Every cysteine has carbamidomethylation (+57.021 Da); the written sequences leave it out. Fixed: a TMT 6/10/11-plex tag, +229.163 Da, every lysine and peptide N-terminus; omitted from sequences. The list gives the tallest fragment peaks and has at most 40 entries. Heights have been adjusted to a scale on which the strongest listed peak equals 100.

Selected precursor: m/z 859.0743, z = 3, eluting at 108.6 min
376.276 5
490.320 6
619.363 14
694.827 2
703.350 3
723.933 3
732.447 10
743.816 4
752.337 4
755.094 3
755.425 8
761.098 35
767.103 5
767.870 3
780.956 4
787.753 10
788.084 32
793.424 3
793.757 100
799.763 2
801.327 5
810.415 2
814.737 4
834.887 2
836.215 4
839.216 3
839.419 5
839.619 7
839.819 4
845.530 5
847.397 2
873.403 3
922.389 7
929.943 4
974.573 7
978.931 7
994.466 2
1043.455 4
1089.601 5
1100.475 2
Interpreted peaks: {"619.36": "y3", "732.45": "y4", "978.93": "b12(2+)", "922.39": "b11(2+)", "974.57": "y6", "490.32": "y2", "376.28": "y1", "801.33": "b9(2+)", "1089.60": "y7", "845.53": "y5", "752.34": "b9-H3PO4(2+)", "1043.46": "b13(2+)", "743.82": "b8(2+)", "929.94": "b12-H3PO4(2+)", "780.96": "y9(2+)", "873.40": "b11-H3PO4(2+)", "723.93": "y8(2+)", "994.47": "b13-H3PO4(2+)", "694.83": "b8-H3PO4(2+)", "1100.48": "b14(2+)"}
Proposed sequence: INGS[Phospho]S[Phospho]S[Phospho]NKDELIENK, highly likely
Monoisotopic mass: 2574.1989 Da | Error: +0.8 ppm | Backbone bonds with an ion: 9 of 14 | Protein: Splicing factor 1 (PF3D7_1321700, Q8IE99) | Residues: 24-38 | Measured neutral mass: 2574.201 Da | Residues the ladder does not order: I1-S6

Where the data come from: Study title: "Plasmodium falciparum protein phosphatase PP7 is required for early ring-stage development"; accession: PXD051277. Sample organism: Plasmodium falciparum 3D7. Recorded for this sample: strain: 3D7 DiCre PP7-HA:loxP; material: schizonts (saponin-lysed parasite pellet); medium: RPMI 1640 with Albumax II in human erythrocytes; extract: SMOAC phosphopeptide enrichment, basic reversed-phase fractionation; tmt channels: vehicle (DMSO) vs rapamycin-induced PP7 disruption, 5 each; fraction: fraction 4. Proteolytic enzyme: trypsin. MS2 spectra: CID, acquired on Orbitrap Eclipse.